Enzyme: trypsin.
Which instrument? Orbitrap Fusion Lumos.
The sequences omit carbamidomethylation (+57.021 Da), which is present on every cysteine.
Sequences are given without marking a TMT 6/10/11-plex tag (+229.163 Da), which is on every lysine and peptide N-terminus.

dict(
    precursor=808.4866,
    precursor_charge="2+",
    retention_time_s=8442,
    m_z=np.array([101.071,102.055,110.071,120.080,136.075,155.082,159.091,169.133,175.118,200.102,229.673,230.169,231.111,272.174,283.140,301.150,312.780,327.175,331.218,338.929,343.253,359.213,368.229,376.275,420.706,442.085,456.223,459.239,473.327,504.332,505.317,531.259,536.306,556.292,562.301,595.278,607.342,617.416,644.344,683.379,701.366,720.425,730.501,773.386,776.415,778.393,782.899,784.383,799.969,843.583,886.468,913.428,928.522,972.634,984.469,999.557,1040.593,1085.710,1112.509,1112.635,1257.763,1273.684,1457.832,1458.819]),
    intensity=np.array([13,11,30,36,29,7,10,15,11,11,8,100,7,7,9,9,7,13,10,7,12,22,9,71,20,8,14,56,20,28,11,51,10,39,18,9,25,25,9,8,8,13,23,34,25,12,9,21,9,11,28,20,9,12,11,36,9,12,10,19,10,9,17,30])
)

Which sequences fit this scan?
1) DVAEELLLQK (prob. 99%)

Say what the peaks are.
376.275 [y1+ +K], 504.332 [y2+ +Q], 617.416 [y3+ +L], 730.501 [y4+ +L], 843.583 [y5+ +L], 972.634 [y6+ +E], 644.344 [b4+], 773.386 [b5+ +E], 886.468 [b6+ +L], 999.557 [b7+ +L], 1112.635 [b8+ +L], 799.969 [parent-NH3++], 101.071 [imm(Q)], 102.055 [imm(E)], 230.169 [cleaved tag]

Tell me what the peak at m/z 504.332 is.
The signal at m/z 504.332 is annotated y2+: the last 2 residues (QK), charge 1+.